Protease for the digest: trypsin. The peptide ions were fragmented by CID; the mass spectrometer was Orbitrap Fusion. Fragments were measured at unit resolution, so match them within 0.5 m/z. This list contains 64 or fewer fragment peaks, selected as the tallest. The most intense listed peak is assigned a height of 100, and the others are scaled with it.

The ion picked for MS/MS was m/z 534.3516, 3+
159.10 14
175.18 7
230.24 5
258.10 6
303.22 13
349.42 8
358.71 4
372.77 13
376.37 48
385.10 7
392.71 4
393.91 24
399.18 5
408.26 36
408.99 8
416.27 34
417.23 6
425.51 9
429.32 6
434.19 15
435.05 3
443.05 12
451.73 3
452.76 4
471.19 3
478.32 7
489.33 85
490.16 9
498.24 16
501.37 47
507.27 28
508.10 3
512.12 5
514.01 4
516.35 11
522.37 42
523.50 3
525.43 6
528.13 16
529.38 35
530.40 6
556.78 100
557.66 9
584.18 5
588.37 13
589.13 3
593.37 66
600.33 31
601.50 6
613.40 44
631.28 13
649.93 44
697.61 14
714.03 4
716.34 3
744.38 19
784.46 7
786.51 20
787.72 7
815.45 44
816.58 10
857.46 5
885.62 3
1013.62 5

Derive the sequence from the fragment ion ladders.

A neutral mass of 1600.033 Da follows from the precursor at m/z 534.3516 with charge 3+.

Take water plus a proton (19.018) as the start and read the y series from the C-terminus:
y1 376.37: +357.35 = K(+229.16)
y2 489.33: +112.96 = L/I
y3 588.37: +99.04 = V
Between the last y ion and the whole peptide (MH+): 1012.67 = a stretch that the mass alone does not identify

b fragments, read from the N-terminus, starting with one proton (1.007):
b2 471.19: +470.18 = a gap that could be L/I + Q, after taking off the terminal +229.16
b4 697.61: +226.42 = a gap that could be E + P, or L/I + L/I
b5 784.46: +86.85 = S
b6 885.62: +101.16 = T
b7 1013.62: +128.00 = Q
Subtracting water and the last b ion from MH+: 569.41 = a stretch that the mass alone does not identify

What the steps support is <gap 470.18><gap 226.42>STQVLK(tmt); they leave the rest open. L stands for leucine or isoleucine, which have the same mass.

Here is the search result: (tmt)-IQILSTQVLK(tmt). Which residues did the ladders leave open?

- (tmt)-IQ: calculated 470.306, observed 470.18
- IL: calculated 226.168, observed 226.42
Total: 1600.033 Da calculated, 1600.033 Da from the precursor.

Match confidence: 99%
Assigned peaks: 349.42 is b4²⁺, 376.37 is y1, 452.76 is y6²⁺, 471.19 is b2, 489.33 is y2, 490.16 is y2 13C, 498.24 is b7-H2O²⁺, 507.27 is b7²⁺, 556.78 is b8²⁺, 588.37 is y3, 613.40 is b9²⁺, 697.61 is b4, 784.46 is b5, 885.62 is b6, 1013.62 is b7